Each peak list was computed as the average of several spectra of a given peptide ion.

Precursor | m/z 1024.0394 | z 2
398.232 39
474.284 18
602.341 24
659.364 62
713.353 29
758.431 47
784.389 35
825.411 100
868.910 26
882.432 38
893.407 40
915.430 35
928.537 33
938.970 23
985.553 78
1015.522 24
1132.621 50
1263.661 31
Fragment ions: 474.284 y4, 602.341 y5 +Q, 659.364 y6 +G, 758.431 y7 +V, 928.537 y9 +GI, 985.553 y10 +G, 1132.621 y11 +F, 1263.661 y12 +M, 825.411 y16^2, 882.432 y17^2 +N, 938.970 y18^2 +L, 398.232 b4, 713.353 b7 +PMS, 784.389 b8 +A, 915.430 b9 +M, 1015.522 p-NH3^2
Best hit: AVLNPMSAMFGGIVGQEVVK, probability 99%
Elemental formula: C91H151N23O26S2; Calculated mass: 2046.0642 Da; Order not fixed by the main ion series: A1-V2, P5-S7, G12-I13, E17-K20

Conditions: This one is from Zea mays. Fragmented using CID.